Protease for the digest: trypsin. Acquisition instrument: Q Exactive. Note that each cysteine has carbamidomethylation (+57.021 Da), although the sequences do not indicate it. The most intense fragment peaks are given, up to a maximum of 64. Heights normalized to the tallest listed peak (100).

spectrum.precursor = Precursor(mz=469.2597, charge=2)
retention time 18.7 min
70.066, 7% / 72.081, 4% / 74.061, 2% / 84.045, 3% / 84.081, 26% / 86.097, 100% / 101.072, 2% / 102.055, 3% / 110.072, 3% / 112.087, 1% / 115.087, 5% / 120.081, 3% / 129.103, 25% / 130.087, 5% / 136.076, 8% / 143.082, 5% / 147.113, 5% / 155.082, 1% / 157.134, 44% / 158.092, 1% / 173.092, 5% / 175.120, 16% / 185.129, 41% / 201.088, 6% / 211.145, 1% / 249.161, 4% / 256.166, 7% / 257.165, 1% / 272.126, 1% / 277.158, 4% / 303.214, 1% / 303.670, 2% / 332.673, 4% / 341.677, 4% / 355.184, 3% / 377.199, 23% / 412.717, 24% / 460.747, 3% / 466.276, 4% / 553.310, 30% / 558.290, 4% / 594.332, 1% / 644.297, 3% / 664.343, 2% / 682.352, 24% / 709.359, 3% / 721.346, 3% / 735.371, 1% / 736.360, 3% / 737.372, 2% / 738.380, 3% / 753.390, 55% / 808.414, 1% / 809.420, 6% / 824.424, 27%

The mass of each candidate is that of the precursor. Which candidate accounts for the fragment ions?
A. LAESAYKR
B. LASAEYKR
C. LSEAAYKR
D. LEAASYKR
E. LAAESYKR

E: LAAESYKR.

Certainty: 0.99
Assignments: imm(L/I) = 86.097; y6 = 753.390; a2 = 157.134; b2 = 185.129; y4 = 553.310; y7 = 824.424; imm(K-17) = 84.081; y5 = 682.352; y7^2+ = 412.717; y6^2+ = 377.199; y1 = 175.120; imm(Y) = 136.076; b3 = 256.166; AE internal = 201.088; AA-28 internal = 115.087; AA internal = 143.082; AE-28 internal = 173.092; y5^2+ = 341.677; y4^2+ = 277.158; y3 = 466.276; y5-18^2+ = 332.673; precursor-17^2+ = 460.747; imm(E) = 102.055; imm(E-18) = 84.045; y6-17 = 736.360; y5-18 = 664.343; y2 = 303.214; AAE internal = 272.126; imm(R-17) = 112.087; y1-17 = 158.092